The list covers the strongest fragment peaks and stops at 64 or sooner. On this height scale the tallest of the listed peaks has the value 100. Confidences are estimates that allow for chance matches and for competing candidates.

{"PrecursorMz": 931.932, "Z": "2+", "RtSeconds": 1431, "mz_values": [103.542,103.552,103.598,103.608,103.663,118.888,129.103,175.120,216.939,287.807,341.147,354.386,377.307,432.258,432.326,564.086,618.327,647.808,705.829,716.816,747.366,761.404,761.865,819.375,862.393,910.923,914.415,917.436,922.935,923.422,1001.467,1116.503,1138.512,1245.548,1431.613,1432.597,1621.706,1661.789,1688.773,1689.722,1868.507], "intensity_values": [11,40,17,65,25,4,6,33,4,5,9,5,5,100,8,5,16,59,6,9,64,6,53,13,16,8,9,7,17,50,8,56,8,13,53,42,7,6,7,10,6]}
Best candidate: PQDIDRFEDEADSAVR - 99%
PTMs: none
Elemental formula: C77H119N23O31
Theoretical neutral mass: 1861.8442 Da
Explained intensity: 64%
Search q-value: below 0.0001
Protein: Crp/Fnr family transcriptional regulator (C3Y92_13465, A0A4P6HN54)
Precursor neutral mass: 1861.849 Da
Stretches of unproven order: P1-Q2, I4-D5, F7-E8, A11-D12, S13-V15
Interpreted peaks:
- y4, 432.258
- y7, 747.366
- y11^2+, 647.808
- b9, 1116.503
- y13^2+, 761.865
- b12, 1431.613
- precursor-17^2+, 923.422
- y1, 175.120
- precursor-18^2+, 922.935
- y6, 618.327
- y8, 862.393
- y14^2+, 819.375
- b10, 1245.548
- b3, 341.147
- b8, 1001.467
- y10, 1138.512

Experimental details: Recorded for this sample: material: cells; genotype: wild type; treatment: electron donor: ethanol; dose: 20 mM; medium: sulfate basal medium with cobalt and vitamin B12; time: mid-exponential phase. Proteolysis: trypsin. The instrument was Orbitrap Exploris 480, and the fragmentation method was HCD.